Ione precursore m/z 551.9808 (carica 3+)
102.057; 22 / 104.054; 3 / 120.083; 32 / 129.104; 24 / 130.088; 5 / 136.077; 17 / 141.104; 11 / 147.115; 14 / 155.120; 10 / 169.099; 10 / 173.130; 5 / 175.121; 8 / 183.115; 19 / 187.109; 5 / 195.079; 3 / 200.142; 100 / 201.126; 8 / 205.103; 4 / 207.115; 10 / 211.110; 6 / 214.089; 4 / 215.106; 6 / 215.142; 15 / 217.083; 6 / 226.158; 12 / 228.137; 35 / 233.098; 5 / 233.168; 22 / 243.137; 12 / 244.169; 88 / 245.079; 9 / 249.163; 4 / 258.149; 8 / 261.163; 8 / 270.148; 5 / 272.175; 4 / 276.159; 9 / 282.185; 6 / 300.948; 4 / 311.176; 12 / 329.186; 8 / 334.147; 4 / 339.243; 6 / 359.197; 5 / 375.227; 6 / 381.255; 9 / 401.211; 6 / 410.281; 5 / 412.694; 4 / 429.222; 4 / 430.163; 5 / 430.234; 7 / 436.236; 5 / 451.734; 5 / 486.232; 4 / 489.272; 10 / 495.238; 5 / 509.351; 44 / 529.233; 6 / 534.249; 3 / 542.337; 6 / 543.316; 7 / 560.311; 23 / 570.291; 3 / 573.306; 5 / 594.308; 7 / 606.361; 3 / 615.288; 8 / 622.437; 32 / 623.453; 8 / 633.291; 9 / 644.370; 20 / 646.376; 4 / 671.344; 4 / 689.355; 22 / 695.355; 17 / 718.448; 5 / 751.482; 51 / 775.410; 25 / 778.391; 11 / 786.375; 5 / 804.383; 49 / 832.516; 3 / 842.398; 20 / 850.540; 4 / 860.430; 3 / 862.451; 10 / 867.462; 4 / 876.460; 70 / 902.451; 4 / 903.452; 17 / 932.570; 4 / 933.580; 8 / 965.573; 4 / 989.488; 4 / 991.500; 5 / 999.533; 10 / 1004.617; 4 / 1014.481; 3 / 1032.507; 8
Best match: KPIAVLEVDEANVEK (0.99)
PTMs: none
Monoisotopic mass: 1652.8985 Da
Precursor error: +13.3 ppm
Intensity explained: 32%
Protein's organism: Leuconostoc gelidum
Stretches of unproven order: K1-P2
Peak annotations:
102.057	immonium E
129.104	y1-H2O
130.088	y1-NH3
147.115	y1
226.158	b2
258.149	y2-H2O
276.159	y2
282.185	int. PIA
339.243	b3
375.227	y3
381.255	int. PIAV
410.281	b4
430.163	int. DEAN
489.272	y4
509.351	b5
560.311	y5
622.437	b6
671.344	y6-H2O
689.355	y6
751.482	b7
786.375	y7-H2O
804.383	y7
903.452	y8
965.573	b9
1014.481	y9-H2O
Likely interfering peptide: NLTMTIADPK (2+, m/z 552.30): b2 228.137, y2 244.169, b3 329.186, y3 359.197, y4 430.234, y5 543.316, y6 644.370, y7 775.410, b8 860.430, y8 876.460

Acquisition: Experimental condition: material: bacterial cells; medium: meat simulation medium; time: exponential growth phase. Cleavage enzyme: trypsin. Fragmentation by HCD; spectra measured on Q Exactive HF-X.